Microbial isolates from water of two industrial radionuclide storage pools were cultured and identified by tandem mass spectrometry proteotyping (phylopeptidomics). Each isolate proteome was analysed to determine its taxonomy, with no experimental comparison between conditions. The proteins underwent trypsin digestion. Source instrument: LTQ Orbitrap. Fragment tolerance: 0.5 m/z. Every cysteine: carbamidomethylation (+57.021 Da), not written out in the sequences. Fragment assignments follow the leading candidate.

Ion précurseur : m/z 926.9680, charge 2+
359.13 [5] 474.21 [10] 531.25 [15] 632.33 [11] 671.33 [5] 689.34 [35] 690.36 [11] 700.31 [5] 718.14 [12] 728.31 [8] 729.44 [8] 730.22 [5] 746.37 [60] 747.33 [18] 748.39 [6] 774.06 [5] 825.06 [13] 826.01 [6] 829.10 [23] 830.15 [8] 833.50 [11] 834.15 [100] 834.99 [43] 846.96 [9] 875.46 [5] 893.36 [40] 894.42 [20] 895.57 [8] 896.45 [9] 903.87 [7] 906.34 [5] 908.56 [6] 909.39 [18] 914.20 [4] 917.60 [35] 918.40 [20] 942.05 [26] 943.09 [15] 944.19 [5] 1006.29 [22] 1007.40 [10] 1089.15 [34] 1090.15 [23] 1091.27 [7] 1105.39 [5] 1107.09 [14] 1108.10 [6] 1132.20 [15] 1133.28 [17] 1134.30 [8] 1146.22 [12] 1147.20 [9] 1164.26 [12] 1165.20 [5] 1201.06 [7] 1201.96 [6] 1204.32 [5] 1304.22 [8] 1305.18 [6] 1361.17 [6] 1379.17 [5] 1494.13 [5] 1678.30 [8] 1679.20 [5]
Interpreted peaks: 359.13 y3 +LAR | 474.21 y4 +D | 531.25 y5 +G | 632.33 y6 +T | 689.34 y7 +G | 746.37 y8 +G | 893.36 y9 +F | 1006.29 y10 +L | 1105.39 y11 +V | 834.15 y16++ | 1164.26 b11 | 671.33 y7-H2O | 728.31 y8-H2O | 875.46 y9-H2O | 825.06 y16-H2O++ | 917.60 precursor-H2O++ | 690.36 y7 13C | 747.33 y8 13C | 894.42 y9 13C | 1007.40 y10 13C | 1165.20 b11 13C
Candidates:
1. SVPAFDMVLFGGTGDLAR (confidence 0.99)
Formula: C83H129N21O25S
Theoretical neutral mass: 1851.9189 Da
Source protein: Glucose-6-phosphate 1-dehydrogenase (zwf, A0A2N4TRZ2)